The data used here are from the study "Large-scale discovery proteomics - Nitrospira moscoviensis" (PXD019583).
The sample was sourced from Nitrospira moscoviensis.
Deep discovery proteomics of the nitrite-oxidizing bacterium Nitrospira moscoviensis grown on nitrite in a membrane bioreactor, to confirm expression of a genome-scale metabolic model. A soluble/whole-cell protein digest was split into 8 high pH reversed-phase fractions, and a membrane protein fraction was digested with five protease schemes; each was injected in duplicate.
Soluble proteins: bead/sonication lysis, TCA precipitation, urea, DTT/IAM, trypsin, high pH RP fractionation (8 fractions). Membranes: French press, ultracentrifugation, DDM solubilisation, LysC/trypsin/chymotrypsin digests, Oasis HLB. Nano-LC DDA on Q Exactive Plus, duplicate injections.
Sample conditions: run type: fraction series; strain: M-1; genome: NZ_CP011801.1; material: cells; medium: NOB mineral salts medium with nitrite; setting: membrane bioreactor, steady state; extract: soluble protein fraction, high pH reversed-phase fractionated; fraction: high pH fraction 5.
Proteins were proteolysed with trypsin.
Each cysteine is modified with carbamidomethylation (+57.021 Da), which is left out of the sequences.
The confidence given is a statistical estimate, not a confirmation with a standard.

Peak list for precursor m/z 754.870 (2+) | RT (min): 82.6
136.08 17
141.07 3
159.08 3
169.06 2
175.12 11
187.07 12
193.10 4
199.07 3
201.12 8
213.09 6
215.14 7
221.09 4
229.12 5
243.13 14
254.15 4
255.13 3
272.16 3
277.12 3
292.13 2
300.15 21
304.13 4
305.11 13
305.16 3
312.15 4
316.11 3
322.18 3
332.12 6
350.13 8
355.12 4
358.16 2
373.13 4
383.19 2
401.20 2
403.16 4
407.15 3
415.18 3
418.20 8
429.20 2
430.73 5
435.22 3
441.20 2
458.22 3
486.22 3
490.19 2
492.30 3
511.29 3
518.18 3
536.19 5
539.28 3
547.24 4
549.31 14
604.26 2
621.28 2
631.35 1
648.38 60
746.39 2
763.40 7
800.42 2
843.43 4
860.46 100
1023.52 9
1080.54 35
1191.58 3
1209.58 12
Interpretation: ADIEGYPDVGGLFR [99%]
Elemental formula: C68H101N17O22
Backbone bonds with an ion: 11 of 13
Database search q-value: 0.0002
Protein match: Rubrerythrin (rbr, A0A0K2GJA4)
Marked peaks:
136.08 17 immonium Y
141.07 3 ?
159.08 3 a2
169.06 2 b2-H2O
175.12 11 y1
187.07 12 b2
193.10 4 int GY-CO
199.07 3 ?
201.12 8 int DI-CO
213.09 6 int PD
215.14 7 int IE-CO
221.09 4 int GY
229.12 5 int DI
243.13 14 int IE
254.15 4 ?
255.13 3 ?
272.16 3 a3
277.12 3 ?
292.13 2 ?
300.15 21 b3
304.13 4 ?
305.11 13 ?
305.16 3 y2-NH3
312.15 4 int PDV
316.11 3 ?
322.18 3 y2
332.12 6 int EGY-H2O
350.13 8 int EGY
355.12 4 ?
358.16 2 int DIE
373.13 4 ?
383.19 2 ?
401.20 2 a4
403.16 4 ?
407.15 3 ?
415.18 3 int DIEG
418.20 8 ?
429.20 2 b4
430.73 5 y8(2+)
435.22 3 ?
441.20 2 ?
458.22 3 a5
486.22 3 b5
490.19 2 ?
492.30 3 y4
511.29 3 ?
518.18 3 ?
536.19 5 ?
539.28 3 int PDVGGL
547.24 4 ?
549.31 14 y5
604.26 2 ?
621.28 2 ?
631.35 1 y6-NH3
648.38 60 y6
746.39 2 y7-NH3
763.40 7 y7
800.42 2 ?
843.43 4 y8-NH3
860.46 100 y8
1023.52 9 y9
1080.54 35 y10
1191.58 3 y11-H2O
1209.58 12 y11